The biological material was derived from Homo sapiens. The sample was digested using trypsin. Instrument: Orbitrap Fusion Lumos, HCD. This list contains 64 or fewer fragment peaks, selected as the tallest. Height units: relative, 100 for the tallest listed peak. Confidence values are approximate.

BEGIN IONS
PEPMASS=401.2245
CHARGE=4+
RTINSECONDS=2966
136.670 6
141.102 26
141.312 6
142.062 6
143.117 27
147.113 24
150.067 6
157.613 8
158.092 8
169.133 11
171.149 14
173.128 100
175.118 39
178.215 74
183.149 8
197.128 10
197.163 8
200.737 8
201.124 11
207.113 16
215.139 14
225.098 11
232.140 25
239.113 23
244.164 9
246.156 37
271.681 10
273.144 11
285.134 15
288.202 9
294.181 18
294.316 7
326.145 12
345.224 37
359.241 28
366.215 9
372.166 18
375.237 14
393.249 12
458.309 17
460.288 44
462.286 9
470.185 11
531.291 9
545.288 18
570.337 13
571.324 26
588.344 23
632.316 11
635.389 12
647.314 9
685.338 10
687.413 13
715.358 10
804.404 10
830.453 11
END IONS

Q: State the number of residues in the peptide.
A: 13 residues in total.

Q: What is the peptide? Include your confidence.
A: SITHSFK[GG]VQTLAR (99%)

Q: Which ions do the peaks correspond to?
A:
158.092,y1-NH3
173.128,a2
175.118,y1
201.124,b2
246.156,y2
326.145,int(THS)
359.241,y3
372.166,int(HSF)
460.288,y4
570.337,y5-H2O
571.324,y5-NH3
588.344,y5
687.413,y6

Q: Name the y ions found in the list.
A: y1, y2, y3, y4, y5 and y6.